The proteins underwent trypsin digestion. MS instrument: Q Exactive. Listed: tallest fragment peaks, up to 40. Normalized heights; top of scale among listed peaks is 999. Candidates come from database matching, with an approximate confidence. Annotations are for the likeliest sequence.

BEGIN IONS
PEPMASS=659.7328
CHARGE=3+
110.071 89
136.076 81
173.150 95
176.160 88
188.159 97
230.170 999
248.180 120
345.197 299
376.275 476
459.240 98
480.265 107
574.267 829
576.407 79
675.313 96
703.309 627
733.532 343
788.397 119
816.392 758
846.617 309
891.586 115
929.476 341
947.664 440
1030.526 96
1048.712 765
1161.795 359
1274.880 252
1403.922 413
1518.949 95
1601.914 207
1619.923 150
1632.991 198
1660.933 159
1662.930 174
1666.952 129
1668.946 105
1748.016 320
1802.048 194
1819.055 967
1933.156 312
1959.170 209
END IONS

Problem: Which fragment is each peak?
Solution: [(230.170, "whole tag"), (574.267, "b3"), (1048.712, "y5"), (816.392, "b5"), (703.309, "b4"), (376.275, "y1"), (947.664, "y4"), (1403.922, "y8"), (1161.795, "y6"), (733.532, "y2"), (929.476, "b6"), (846.617, "y3"), (345.197, "b1"), (1274.880, "y7"), (1601.914, "b10"), (1632.991, "y10"), (788.397, "a5"), (459.240, "b2"), (1030.526, "b7"), (675.313, "a4"), (1518.949, "y9")]

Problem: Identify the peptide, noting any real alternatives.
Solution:
* (tmt)-DNDELITTLK(tmt)K(tmt)	very high, 99%

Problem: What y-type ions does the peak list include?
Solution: y1, y2, y3, y4, y5, y6, y7, y8, y9 and y10.

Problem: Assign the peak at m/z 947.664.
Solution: Assignment for m/z 947.664: y4, i.e. the last 4 residues (TLKK), charge 1+.

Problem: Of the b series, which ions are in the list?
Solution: b1, b2, b3, b4, b5, b6, b7 and b10.

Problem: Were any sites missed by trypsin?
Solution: 1 altogether: after K10.